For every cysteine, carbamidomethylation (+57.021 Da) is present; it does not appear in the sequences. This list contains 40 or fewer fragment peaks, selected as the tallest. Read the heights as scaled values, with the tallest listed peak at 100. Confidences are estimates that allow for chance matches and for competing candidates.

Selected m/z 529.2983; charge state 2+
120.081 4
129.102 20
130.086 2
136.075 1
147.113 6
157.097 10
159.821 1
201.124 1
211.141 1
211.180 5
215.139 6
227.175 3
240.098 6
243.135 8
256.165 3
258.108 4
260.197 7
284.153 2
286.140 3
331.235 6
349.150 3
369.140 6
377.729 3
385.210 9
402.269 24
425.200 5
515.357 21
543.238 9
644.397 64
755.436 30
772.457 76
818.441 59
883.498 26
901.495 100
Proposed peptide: [Carbamyl]-IEQELAAIK
Confidence: probable, 85%
Lower-ranked matches: anything else (unlikely, 15%)
Theoretical neutral mass: 1056.5815 Da; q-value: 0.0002; Source protein: Collagen alpha-1(XII) chain (COL12A1, Q99715); Location: 620-628; Taxon: Homo sapiens; Precursor neutral mass: 1056.582 Da; Residues the ladder does not order: none
Peak labels: a_1 129.102, y_1-NH3 130.086, y_1 147.113, b_1 157.097, int. EL-CO 215.139, int. EQ-H2O 240.098, int. EL 243.135, int. LAA 256.165, int. EQ 258.108, y_2 260.197, b_2 286.140, y_3 331.235, y_7-H2O²⁺ 377.729, int. ELAA 385.210, y_4 402.269, y_5 515.357, b_4 543.238, y_6 644.397, y_7-NH3 755.436, y_7 772.457, y_8 901.495

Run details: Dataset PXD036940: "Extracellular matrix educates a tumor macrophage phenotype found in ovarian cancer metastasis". The sample originates from Homo sapiens. Conditions of this sample: clinical group: ovarian cancer metastasis; extract: ECM enrichment, urea solubilization, trypsin digest. The protein sample was treated with trypsin for digestion. The instrument was Q Exactive.